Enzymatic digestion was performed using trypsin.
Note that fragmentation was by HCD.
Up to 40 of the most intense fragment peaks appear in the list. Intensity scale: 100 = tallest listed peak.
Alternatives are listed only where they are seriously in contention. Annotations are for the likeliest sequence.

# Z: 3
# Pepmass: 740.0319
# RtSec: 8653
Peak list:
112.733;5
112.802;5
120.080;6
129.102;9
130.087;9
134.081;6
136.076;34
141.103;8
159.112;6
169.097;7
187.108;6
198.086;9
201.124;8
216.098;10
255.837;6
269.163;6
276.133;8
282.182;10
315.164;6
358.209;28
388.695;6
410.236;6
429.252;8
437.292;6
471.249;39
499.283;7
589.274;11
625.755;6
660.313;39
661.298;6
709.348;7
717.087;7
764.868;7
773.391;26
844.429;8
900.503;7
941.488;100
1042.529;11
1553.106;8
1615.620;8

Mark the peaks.
y3 358.209; y4 429.252; y5 589.274; y6 660.313; y7 773.391; y8 844.429; y9 941.488; y9++ 471.249; y10 1042.529; b3 216.098; b4 315.164; b6 499.283; y1-H2O 129.102; y1-NH3 130.087; b3-H2O 198.086; b5-H2O 410.236; int. PA-CO 141.103; int. SV-CO 159.112; int. PA 169.097; int. SV 187.108; int. PAL 282.182; immonium Y 136.076

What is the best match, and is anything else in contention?
GASVLAVDENGYTPALAC(cam)APNK (prob. 0.99)